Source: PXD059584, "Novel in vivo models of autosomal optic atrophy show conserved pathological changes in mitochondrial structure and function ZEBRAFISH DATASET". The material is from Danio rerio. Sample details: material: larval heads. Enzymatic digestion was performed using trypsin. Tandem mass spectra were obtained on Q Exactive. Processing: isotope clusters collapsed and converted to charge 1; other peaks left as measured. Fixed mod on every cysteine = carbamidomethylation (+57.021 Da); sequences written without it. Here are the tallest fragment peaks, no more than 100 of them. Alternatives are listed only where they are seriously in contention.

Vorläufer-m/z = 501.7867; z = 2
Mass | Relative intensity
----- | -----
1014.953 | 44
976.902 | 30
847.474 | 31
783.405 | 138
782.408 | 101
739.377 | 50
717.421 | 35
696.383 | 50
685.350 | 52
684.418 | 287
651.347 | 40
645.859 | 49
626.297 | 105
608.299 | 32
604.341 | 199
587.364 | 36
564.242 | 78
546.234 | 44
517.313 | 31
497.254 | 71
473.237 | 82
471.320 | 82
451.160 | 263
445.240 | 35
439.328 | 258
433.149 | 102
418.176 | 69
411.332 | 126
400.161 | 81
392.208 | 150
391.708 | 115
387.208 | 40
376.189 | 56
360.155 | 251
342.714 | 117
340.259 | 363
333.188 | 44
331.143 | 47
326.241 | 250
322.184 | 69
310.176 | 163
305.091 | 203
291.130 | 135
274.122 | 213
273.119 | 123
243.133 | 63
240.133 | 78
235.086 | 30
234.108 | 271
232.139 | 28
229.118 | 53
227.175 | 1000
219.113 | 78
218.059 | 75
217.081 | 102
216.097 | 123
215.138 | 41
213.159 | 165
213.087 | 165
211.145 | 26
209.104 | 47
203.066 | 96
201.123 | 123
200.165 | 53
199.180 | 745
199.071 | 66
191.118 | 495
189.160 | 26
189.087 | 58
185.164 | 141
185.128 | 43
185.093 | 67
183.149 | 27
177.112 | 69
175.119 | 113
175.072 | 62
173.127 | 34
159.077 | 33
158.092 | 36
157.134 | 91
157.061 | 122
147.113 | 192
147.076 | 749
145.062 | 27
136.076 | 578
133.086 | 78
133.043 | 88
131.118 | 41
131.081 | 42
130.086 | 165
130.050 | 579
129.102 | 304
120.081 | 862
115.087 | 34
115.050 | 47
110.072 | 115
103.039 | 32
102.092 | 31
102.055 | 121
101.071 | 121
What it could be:
1. ILLVLCGSQ (prob. 99%)
Formula: C44H79N11O13S
Mass error: +0.9 ppm
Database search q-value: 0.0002
Species: Danio rerio
Precursor neutral mass: 1001.559 Da
Peak assignments:
mz,ion
147.076,y1 +Q
234.108,y2 +S
291.130,y3 +G
451.160,y4 +C
564.242,y5 +L
227.175,b2 +IL
340.259,b3 +L
439.328,b4 +V
130.050,y1-NH3
216.097,y2-H2O
217.081,y2-NH3
273.119,y3-H2O
433.149,y4-H2O
546.234,y5-H2O
199.180,a2
411.332,a4
305.091,internal-CGS
326.241,internal-LLV
331.143,internal-LCG
418.176,internal-LCGS
101.071,imm Q
133.043,imm C(cam)